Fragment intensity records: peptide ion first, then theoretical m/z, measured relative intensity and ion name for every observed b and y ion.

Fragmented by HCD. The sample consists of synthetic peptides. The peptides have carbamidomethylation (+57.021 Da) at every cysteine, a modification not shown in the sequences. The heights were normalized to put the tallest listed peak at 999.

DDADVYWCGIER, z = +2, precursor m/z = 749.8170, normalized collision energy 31
175.119	120	y1
231.061	380	b2
302.098	240	b3
304.162	60	y2
417.125	509	b4
417.246	10	y3
474.267	160	y4
516.194	100	b5
634.298	310	y5
679.257	20	b6
820.377	599	y6
865.336	10	b7
983.440	999	y7
1082.509	210	y8
1197.536	150	y9
1268.573	30	y10

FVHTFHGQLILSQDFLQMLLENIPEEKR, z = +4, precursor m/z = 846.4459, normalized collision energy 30
175.119	120	y1
247.144	50	b2
303.214	140	y2
329.680	90	y5 2+
384.203	110	b3
385.193	30	b6 2+
413.703	20	b7 2+
432.257	70	y3
477.733	669	b8 2+
485.251	30	b4
507.764	40	y8 2+
534.275	819	b9 2+
541.947	10	b14 3+
561.299	20	y4
564.306	50	y9 2+
590.817	310	b10 2+
590.970	20	b15 3+
620.848	40	y10 2+
628.665	40	b16 3+
632.319	40	b5
647.359	130	b11 2+
658.352	999	y5
671.351	20	b17 3+
686.369	60	y11 2+
690.875	60	b12 2+
715.031	30	b18 3+
750.398	60	y12 2+
754.904	40	b13 2+
769.378	50	b6
771.436	140	y6
806.940	70	y13 2+
810.442	10	y20 3+
812.418	370	b14 2+
826.399	60	b7
880.474	100	y14 2+
885.479	270	y7
885.952	240	b15 2+
937.988	120	y15 2+
942.494	130	b16 2+
954.458	130	b8
1000.527	20	y25 3+
1002.017	100	y16 2+
1006.523	180	b17 2+
1014.521	370	y8
1045.533	280	y17 2+
1046.213	20	y26 3+
1067.542	180	b9
1072.043	70	b18 2+
1102.075	270	y18 2+
1127.605	350	y9
1128.585	180	b19 2+
1158.617	80	y19 2+
1180.626	150	b10
1215.159	30	y20 2+
1240.690	190	y10
1293.710	70	b11
1371.730	120	y11
1499.789	80	y12

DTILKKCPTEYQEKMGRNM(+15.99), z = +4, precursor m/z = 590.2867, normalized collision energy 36
166.053	320	y1
217.082	999	b2
247.113	60	y4 2+
280.096	70	y2
312.633	90	y5 2+
330.166	290	b3
376.681	180	y6 2+
430.239	100	b7 2+
436.197	60	y3
441.202	50	y7 2+
443.250	80	b4
493.219	629	y4
500.559	130	y12 3+
505.231	60	y8 2+
536.264	90	b13 3+
553.902	30	y13 3+
586.763	230	y9 2+
593.810	40	b10 2+
596.601	120	y14 3+
622.643	10	b15 3+
624.259	729	y5
639.299	320	y15 3+
651.284	140	y10 2+
675.342	60	b11 2+
676.994	360	y16 3+
693.684	90	b17 3+
701.808	170	y11 2+
714.688	200	y17 3+
739.371	20	b12 2+
750.334	539	y12 2+
752.354	230	y6
803.893	30	b13 2+
830.350	270	y13 2+
859.471	40	b7
881.397	140	y7
894.397	210	y14 2+
958.445	60	y15 2+
1009.455	60	y8

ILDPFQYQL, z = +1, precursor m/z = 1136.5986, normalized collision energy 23
260.160	20	y2
342.202	30	b3
551.282	160	y4
586.324	60	b5
714.382	729	b6
795.404	999	y6
877.445	989	b7
910.430	400	y7
1005.504	849	b8
1023.515	30	y8

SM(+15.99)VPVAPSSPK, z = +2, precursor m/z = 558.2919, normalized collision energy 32
235.075	849	b2
244.166	40	y2
331.198	10	y3
334.143	160	b3
391.724	100	y8 2+
441.258	20	y9 2+
515.282	240	y5
586.320	140	y6
685.388	40	y7
782.441	999	y8
881.509	180	y9

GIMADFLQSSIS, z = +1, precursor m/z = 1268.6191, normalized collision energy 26
302.153	120	b3
373.190	100	b4
393.198	60	y4
488.217	270	b5
521.257	190	y5
634.341	140	y6
635.286	979	b6
748.370	999	b7
876.428	599	b8
963.460	490	b9
1050.492	250	b10
1163.577	140	b11

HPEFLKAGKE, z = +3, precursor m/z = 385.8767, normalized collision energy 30
148.060	509	y1
202.611	30	y4 2+
235.119	789	b2
266.658	140	y5 2+
276.155	300	y2
323.200	70	y6 2+
333.177	380	y3
364.162	330	b3
396.734	40	y7 2+
404.214	999	y4
412.227	60	b7 2+
440.737	70	b8 2+
504.785	150	b9 2+
509.782	609	y9 2+
511.230	689	b4
532.309	629	y5
624.314	230	b5
645.393	300	y6
752.409	20	b6
792.461	430	y7
921.504	220	y8

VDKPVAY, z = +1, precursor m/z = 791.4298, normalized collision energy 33
182.081	80	y1
215.103	30	b2
253.118	210	y2
343.198	110	b3
352.187	60	y3
440.250	240	b4
449.239	999	y4
577.334	220	y5
610.356	220	b6
692.361	50	y6

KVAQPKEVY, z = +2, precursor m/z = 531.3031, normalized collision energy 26
182.081	350	y1
228.171	160	b2
281.150	360	y2
299.208	90	b3
326.711	10	b6 2+
391.232	200	b7 2+
410.192	20	y3
427.266	410	b4
440.766	999	b8 2+
524.319	40	b5
538.287	30	y4
635.340	769	y5
652.414	150	b6
781.457	320	b7
834.436	699	y7
880.525	210	b8
933.504	410	y8

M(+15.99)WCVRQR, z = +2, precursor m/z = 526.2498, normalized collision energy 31
175.119	999	y1
303.178	391	y2
334.122	326	b2
359.693	152	y5 2+
452.732	391	y6 2+
558.347	152	y4
718.378	326	y5
749.322	152	b5
877.381	174	b6

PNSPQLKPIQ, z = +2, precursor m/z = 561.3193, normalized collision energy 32
147.076	779	y1
212.103	999	b2
260.160	90	y2
299.135	609	b3
357.213	440	y3
396.188	50	b4
412.255	250	y7 2+
431.743	50	b8 2+
455.771	50	y8 2+
485.308	330	y4
488.285	30	b9 2+
524.246	110	b5
598.392	160	y5
637.330	140	b6
726.451	80	y6
765.425	140	b7
823.504	559	y7
862.478	30	b8
910.536	250	y8
975.562	80	b9
1024.579	160	y9